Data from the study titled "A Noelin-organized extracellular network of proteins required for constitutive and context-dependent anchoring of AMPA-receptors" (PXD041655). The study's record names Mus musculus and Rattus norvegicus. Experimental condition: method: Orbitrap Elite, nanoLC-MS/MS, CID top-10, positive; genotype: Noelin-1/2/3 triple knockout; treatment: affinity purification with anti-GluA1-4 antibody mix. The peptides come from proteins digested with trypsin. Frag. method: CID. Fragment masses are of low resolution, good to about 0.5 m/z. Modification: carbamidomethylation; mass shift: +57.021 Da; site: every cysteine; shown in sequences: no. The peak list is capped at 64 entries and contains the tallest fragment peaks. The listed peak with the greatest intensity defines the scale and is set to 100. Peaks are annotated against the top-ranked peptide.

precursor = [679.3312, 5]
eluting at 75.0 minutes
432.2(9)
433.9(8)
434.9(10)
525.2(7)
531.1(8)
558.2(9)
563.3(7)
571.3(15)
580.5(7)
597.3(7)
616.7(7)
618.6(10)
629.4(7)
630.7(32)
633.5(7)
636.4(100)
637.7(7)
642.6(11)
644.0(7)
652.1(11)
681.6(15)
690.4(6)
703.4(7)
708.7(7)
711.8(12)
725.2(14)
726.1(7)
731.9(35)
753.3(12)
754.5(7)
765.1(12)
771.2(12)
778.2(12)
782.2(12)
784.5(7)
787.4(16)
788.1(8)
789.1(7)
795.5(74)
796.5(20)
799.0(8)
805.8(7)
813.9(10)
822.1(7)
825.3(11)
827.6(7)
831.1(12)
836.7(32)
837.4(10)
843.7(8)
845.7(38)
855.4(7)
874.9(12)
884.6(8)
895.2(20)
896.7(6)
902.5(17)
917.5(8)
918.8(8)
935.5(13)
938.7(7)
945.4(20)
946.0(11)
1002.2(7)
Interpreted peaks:
- y14 2+, 731.9
- y16 2+ +VQ, 845.7
- y17 2+ +V, 895.2
- y18 2+ +T, 945.4
- y19 2+ +I, 1002.2
- y24 3+, 874.9
- b6, 571.3
- b9 +VTI, 884.6
- b8-H2O, 753.3
- y18 3+ or y12 2+, 630.7
- b8-H2O 13C, 754.5
Rank 1: GVVESVVTIEDDFITVVQTTTDEGESGSHSVR
Certainty: 0.90
Mods: none
Mass error: -2.1 ppm
Intensity explained: 23%
Bond coverage: 8 of 31
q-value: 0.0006
Precursor neutral mass: 3391.620 Da